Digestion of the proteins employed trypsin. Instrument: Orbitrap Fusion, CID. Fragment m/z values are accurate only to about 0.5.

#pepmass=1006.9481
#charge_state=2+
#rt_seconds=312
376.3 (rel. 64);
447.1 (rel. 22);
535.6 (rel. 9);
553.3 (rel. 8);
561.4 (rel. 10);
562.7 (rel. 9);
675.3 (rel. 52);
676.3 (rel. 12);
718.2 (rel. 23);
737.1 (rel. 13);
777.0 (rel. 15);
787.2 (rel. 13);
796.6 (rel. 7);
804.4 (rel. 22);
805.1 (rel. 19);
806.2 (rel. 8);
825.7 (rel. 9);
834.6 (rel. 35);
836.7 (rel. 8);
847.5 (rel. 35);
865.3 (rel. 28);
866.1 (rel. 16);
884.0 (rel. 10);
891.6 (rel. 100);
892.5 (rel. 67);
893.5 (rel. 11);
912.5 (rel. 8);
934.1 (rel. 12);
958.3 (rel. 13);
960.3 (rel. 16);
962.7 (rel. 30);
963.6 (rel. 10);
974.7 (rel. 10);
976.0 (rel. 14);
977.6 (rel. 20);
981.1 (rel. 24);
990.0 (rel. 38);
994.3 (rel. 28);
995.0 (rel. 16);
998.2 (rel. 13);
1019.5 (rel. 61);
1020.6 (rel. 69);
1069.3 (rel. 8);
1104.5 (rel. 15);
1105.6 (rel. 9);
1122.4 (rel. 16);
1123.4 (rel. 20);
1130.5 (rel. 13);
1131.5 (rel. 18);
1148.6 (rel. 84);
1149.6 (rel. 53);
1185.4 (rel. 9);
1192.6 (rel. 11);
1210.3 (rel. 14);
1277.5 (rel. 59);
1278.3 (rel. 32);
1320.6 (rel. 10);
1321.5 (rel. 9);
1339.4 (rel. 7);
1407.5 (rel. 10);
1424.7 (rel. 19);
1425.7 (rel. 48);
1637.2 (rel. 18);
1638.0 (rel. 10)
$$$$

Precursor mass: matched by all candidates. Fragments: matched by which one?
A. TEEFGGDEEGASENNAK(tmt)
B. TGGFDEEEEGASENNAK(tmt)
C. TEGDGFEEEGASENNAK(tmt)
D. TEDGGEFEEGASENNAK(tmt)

Answer: D

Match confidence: secure, 99%
Fragment matches: {"376.3": "y1", "447.1": "y2", "561.4": "y3", "675.3": "y4", "676.3": "y4 13C", "718.2": "b7-H2O", "804.4": "y5", "834.6": "y14^2", "865.3": "b8", "891.6": "y6", "892.5": "y6 13C", "962.7": "y7", "963.6": "y7 13C", "994.3": "b9", "998.2": "parent-H2O^2", "1019.5": "y8", "1104.5": "b11-H2O", "1105.6": "b11-H2O 13C", "1122.4": "b11", "1130.5": "y9-H2O", "1131.5": "y9-NH3", "1148.6": "y9", "1149.6": "y9 13C", "1277.5": "y10", "1278.3": "y10 13C", "1320.6": "b13-H2O", "1321.5": "b13-H2O 13C", "1424.7": "y11"}